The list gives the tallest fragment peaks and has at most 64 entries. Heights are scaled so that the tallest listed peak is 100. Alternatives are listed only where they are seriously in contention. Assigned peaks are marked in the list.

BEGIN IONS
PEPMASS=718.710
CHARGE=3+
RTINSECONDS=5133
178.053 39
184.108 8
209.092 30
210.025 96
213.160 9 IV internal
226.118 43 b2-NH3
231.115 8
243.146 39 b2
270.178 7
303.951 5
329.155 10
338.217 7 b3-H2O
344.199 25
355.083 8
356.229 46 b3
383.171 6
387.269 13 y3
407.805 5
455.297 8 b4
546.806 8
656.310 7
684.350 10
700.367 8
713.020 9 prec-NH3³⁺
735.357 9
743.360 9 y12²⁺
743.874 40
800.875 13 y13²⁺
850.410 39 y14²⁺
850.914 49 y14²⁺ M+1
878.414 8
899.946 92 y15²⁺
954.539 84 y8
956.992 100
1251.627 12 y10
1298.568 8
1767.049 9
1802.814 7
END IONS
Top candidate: NKIVVDSFC(+57.02)HPQNLDVIR (good, 90%)
Modifications: carbamidomethylation on C9
Calculated mass: 2153.1052 Da
Bond coverage: 8 of 17
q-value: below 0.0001
Protein's organism: Caenorhabditis elegans
Observed mass: 2153.108 Da
Residues the ladder does not order: N1-K2, S7-F8, C9-H10, P11-D15, V16-R18

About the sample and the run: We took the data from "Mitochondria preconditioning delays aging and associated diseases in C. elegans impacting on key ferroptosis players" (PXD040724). Species sampled: Caenorhabditis elegans. The sample: material: whole worms; extract: tryptic digest of worm lysate. Enzymatic digestion was performed using trypsin. The data come from Q Exactive.